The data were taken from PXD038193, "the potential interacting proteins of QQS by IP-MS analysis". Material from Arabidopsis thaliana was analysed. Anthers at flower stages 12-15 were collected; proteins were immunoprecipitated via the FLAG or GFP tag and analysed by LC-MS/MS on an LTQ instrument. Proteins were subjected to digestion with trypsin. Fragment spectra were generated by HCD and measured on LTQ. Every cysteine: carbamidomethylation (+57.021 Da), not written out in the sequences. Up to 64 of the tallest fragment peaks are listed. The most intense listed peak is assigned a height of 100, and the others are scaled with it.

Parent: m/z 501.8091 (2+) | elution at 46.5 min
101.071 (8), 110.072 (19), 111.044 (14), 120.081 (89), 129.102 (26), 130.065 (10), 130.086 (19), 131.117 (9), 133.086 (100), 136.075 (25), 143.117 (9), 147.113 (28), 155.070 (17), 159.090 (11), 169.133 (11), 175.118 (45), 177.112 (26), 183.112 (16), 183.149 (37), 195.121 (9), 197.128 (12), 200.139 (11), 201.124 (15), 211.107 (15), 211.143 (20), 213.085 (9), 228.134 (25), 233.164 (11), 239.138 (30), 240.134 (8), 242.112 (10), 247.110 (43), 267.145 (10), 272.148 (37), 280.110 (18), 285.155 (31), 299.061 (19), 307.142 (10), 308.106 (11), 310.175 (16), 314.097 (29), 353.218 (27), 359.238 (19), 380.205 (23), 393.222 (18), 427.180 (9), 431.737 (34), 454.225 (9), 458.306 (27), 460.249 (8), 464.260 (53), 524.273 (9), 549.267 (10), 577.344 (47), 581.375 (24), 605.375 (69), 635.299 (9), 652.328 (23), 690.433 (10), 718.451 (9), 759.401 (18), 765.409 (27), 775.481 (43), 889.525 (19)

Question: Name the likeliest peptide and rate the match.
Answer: LNGLFVLAR (99%)

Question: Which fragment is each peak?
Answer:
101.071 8 unknown
110.072 19 unknown
111.044 14 unknown
120.081 89 F immonium
129.102 26 unknown
130.065 10 unknown
130.086 19 unknown
131.117 9 unknown
133.086 100 unknown
136.075 25 unknown
143.117 9 unknown
147.113 28 unknown
155.070 17 unknown
159.090 11 unknown
169.133 11 unknown
175.118 45 y1+
177.112 26 unknown
183.112 16 unknown
183.149 37 unknown
195.121 9 unknown
197.128 12 unknown
200.139 11 a2+
201.124 15 unknown
211.107 15 b2-NH3+
211.143 20 unknown
213.085 9 unknown
228.134 25 b2+
233.164 11 unknown
239.138 30 unknown
240.134 8 unknown
242.112 10 unknown
247.110 43 unknown
267.145 10 b3-H2O+
272.148 37 unknown
280.110 18 unknown
285.155 31 b3+
299.061 19 unknown
307.142 10 unknown
308.106 11 unknown
310.175 16 unknown
314.097 29 unknown
353.218 27 unknown
359.238 19 y3+
380.205 23 unknown
393.222 18 unknown
427.180 9 unknown
431.737 34 unknown
454.225 9 unknown
458.306 27 y4+
460.249 8 unknown
464.260 53 unknown
524.273 9 unknown
549.267 10 unknown
577.344 47 unknown
581.375 24 unknown
605.375 69 y5+
635.299 9 unknown
652.328 23 unknown
690.433 10 unknown
718.451 9 unknown
759.401 18 unknown
765.409 27 unknown
775.481 43 y7+
889.525 19 y8+

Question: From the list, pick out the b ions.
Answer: b2 and b3.